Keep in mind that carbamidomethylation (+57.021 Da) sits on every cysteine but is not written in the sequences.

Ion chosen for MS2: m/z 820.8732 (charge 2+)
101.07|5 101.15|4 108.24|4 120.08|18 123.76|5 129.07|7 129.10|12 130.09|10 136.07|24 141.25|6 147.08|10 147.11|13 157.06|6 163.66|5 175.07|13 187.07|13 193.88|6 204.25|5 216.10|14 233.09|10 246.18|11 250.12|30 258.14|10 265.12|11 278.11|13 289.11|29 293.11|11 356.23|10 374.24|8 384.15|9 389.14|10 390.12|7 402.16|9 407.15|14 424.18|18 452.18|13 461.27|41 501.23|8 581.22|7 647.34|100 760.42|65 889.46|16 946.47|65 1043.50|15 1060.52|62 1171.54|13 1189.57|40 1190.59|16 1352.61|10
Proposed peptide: SSNYENGEIGESQVK
Probability: 0.99
Mods: none | Calculated monoisotopic mass: 1639.7326 Da | Mass error: -0.4 ppm | Explained intensity: 81% | Backbone bonds with an ion: 12 of 14 | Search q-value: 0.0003 | Observed mass: 1639.732 Da | Order not shown by the fragments: G10-E11
Fragment annotation:
| m/z | ion |
|---|---|
| 101.07 | imm(Q) |
| 129.10 | y1-H2O |
| 130.09 | y1-NH3 |
| 136.07 | imm(Y) |
| 147.08 | a2 |
| 147.11 | y1 |
| 157.06 | b2-H2O |
| 175.07 | b2 |
| 187.07 | internal GE |
| 216.10 | internal SQ |
| 246.18 | y2 |
| 250.12 | internal NY-CO |
| 265.12 | internal YE-CO |
| 278.11 | internal NY |
| 289.11 | b3 |
| 293.11 | internal YE |
| 374.24 | y3 |
| 402.16 | internal GESQ |
| 407.15 | internal NYE |
| 424.18 | a4 |
| 452.18 | b4 |
| 461.27 | y4 |
| 581.22 | b5 |
| 647.34 | y6 |
| 760.42 | y7 |
| 889.46 | y8 |
| 946.47 | y9 |
| 1043.50 | y10-NH3 |
| 1060.52 | y10 |
| 1189.57 | y11 |

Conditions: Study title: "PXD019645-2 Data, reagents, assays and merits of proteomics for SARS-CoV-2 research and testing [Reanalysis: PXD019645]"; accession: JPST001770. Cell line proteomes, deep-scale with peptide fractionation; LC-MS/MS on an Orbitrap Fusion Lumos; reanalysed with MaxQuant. The digesting enzyme was trypsin. Tandem mass spectra were obtained on Orbitrap Fusion Lumos.